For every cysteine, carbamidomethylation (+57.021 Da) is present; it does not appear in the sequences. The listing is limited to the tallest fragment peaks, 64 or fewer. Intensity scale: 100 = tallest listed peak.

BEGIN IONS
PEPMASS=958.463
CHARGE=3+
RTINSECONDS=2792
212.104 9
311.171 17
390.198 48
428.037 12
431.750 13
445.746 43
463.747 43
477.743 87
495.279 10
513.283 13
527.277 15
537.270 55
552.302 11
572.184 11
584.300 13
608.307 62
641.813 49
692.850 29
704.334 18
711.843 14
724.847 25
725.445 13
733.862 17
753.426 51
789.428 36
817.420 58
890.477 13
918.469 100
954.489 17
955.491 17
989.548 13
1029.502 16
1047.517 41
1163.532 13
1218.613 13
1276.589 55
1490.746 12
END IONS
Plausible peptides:
1. RIETGM[Oxidation]IHVNDTTINDEPNVAFGGEK [0.90]
Modifications: oxidation on M6 | Theoretical neutral mass: 2872.3661 Da | Bond coverage: 12 of 25 | Protein match: Benzaldehyde dehydrogenase YfmT (yfmT, O06478) | Protein's organism: Bacillus subtilis | Measured neutral mass: 2872.367 Da | Residues the ladder does not order: R1-M6, T12-I14, N15-D16, P18-V20, G23-K26
Peaks accounted for:
212.104: internal-PN
311.171: internal-PNV
390.198: y4
477.743: b8^2
527.277: b9^2
537.270: y5
584.300: b10^2
608.307: y6
641.813: b11^2
704.334: b6
733.862: b13-18^2
753.426: b7-64
789.428: a7
817.420: b7
918.469: y9
954.489: b8
955.491: b8+i
989.548: b9-64
1029.502: y10-18
1047.517: y10
1276.589: y12

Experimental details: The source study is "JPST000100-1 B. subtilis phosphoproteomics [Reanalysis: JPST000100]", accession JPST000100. The sample originates from Bacillus subtilis. Sample conditions: extract: phosphopeptide enrichment. Proteolysis was carried out with trypsin. Tandem mass spectra were obtained on TripleTOF 5600.